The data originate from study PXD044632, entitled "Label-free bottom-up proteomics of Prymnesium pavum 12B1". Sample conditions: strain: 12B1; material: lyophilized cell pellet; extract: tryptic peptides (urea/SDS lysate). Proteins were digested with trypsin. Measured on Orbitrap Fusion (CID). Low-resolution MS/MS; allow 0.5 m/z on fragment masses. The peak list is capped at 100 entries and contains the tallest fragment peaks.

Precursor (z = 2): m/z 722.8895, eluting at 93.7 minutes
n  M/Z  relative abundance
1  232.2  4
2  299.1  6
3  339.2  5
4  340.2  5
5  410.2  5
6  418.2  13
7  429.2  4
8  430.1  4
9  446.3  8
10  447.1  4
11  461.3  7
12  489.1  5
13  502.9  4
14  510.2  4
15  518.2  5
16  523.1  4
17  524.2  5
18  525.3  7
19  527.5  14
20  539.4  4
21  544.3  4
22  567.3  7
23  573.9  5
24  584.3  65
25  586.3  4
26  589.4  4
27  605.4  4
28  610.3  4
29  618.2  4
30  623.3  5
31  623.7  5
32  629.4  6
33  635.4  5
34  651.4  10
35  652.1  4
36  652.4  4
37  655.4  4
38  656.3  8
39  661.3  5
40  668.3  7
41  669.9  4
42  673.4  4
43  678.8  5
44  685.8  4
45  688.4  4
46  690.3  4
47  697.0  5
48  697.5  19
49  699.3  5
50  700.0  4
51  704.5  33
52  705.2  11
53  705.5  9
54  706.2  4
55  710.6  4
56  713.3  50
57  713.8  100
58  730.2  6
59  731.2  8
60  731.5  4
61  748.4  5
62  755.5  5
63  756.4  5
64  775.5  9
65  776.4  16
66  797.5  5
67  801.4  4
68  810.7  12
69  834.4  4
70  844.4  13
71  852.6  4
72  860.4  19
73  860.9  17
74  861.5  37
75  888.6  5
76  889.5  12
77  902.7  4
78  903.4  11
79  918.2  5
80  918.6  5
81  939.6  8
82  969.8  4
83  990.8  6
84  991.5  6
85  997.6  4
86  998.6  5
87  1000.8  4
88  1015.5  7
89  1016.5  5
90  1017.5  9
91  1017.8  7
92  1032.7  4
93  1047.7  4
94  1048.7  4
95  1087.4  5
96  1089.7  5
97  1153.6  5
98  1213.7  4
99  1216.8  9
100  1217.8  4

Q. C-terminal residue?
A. R, arginine.

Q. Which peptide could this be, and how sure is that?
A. QYDVELLGPVVGR
Estimated confidence: near certain, 99%

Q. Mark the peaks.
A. parent-H2O 2+ at 713.8 | y6 at 584.3 | b7 at 861.5 | y7 at 697.5 | y5 at 527.5 | b7-NH3 at 844.4 | y8 at 810.7 | y9 at 939.6 | b9 at 1015.5 | y11 at 1153.6 | b9 isotope at 1016.5 | b9-NH3 at 998.6 | b8 at 918.6 | b6 at 748.4 | b5 at 635.4 | b11 at 1213.7 | b9-H2O at 997.6 | y2 at 232.2 | b5-NH3 at 618.2